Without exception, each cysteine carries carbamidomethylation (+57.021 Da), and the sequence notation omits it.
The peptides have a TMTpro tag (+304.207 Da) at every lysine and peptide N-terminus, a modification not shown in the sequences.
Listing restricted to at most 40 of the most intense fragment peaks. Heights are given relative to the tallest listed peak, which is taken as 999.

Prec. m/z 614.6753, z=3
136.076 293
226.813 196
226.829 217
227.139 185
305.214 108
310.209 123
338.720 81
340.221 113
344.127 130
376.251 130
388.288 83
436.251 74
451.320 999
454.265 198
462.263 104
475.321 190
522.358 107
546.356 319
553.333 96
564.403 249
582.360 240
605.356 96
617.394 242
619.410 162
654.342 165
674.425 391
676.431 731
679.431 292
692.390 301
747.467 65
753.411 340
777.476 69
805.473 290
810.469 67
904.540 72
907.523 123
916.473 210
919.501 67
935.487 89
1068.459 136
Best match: AVAAGM[+15.9949]NPMDLK
Confidence: 98%
Chemical formula: C67[13C]14H138N16[15N]4O23S2
Monoisotopic mass: 1841.0036 Da
Precursor neutral mass: 1841.004 Da
Interpreted peaks: 305.21 (tag ion); 340.22 (y3(2+)); 344.13 (int. PMD); 376.25 (b1); 451.32 (y1); 454.27 (y5(2+)); 475.32 (b2); 546.36 (b3); 564.40 (y2); 617.39 (b4); 679.43 (y3); 810.47 (y4); 907.52 (y5); 935.49 (b7)

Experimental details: Proteolysis was carried out with trypsin. The peptides were measured on Orbitrap Fusion Lumos.